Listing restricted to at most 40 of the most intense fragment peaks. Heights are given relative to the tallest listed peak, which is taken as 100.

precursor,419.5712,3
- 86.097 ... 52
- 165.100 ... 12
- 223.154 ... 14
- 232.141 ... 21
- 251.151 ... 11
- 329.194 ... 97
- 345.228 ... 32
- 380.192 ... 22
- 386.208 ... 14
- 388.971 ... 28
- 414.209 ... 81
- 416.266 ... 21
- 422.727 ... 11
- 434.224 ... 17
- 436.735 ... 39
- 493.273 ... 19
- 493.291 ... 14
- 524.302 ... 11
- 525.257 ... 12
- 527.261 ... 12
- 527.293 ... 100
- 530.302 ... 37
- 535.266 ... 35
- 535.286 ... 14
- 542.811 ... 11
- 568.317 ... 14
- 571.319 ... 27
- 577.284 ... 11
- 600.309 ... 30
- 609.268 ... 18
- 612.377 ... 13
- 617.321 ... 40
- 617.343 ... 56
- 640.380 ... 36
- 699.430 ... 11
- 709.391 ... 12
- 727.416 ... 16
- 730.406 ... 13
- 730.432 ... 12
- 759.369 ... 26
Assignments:
345.228: y3
416.266: y4
530.302: y5
617.343: y6
730.432: y7
414.209: b3
527.293: b4
640.380: b5
727.416: b6
600.309: y6-NH3
709.391: b6-H2O
386.208: a3
86.097: imm. L/I
Putative peptide: RQEILSNAGLR
Conf.: confident, 99%
Modifications: none; Formula: C52H93N19O17; Precursor mass error: -6.3 ppm; Source protein: Probable bifunctional dTTP/UTP pyrophosphatase/methyltransferase protein (ASMTL, O95671); Taxon: Homo sapiens; Measured neutral mass: 1255.692 Da

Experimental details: Organism(s): Homo sapiens. The sample: strain: 201B7 induced pluripotent stem cell line (passage 32); material: cell lysate tryptic digest. Digestion protease: trypsin. Instrument | TripleTOF 5600.